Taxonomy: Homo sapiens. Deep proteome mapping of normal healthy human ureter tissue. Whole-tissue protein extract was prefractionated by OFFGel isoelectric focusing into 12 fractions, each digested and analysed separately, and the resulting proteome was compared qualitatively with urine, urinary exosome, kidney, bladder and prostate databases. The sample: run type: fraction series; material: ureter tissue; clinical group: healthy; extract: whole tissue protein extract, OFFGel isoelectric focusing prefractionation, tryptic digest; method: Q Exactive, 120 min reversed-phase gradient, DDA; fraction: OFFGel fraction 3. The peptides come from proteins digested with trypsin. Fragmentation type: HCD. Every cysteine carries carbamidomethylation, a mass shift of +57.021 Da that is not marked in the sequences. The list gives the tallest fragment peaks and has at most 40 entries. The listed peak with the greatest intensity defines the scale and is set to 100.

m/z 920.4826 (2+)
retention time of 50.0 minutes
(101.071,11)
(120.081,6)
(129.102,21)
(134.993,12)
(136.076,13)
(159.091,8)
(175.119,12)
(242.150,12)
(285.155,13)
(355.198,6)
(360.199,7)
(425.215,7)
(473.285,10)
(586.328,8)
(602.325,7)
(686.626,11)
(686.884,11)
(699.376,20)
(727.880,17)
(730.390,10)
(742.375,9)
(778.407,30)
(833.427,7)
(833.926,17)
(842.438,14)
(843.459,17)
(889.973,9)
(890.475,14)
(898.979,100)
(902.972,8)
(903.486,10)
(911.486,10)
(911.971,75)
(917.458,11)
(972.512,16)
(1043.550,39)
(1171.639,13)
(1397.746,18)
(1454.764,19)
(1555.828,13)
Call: [+43.0058]-LQTGPEKAELQELNAR
P(correct): 99%
Runners-up: none close
Mods: carbamylation on the N-terminus; Theoretical neutral mass: 1838.9486 Da; Backbone bonds with an ion: 13 of 15; Neutral mass: 1838.951 Da
Matched peaks:
101.071 imm(Q)
129.102 a1
175.119 y1
242.150 int. LQ
285.155 b2
355.198 int. PEK
360.199 y3
425.215 b4-18
473.285 y4
586.328 y10^2
602.325 y5
699.376 y12^2
727.880 y13^2
730.390 y6
778.407 y14^2
833.427 b15^2
833.926 y15-17^2
842.438 y15^2
843.459 y7
911.486 prec-18^2
911.971 prec-17^2
972.512 y8
1043.550 y9
1171.639 y10
1397.746 y12
1454.764 y13
1555.828 y14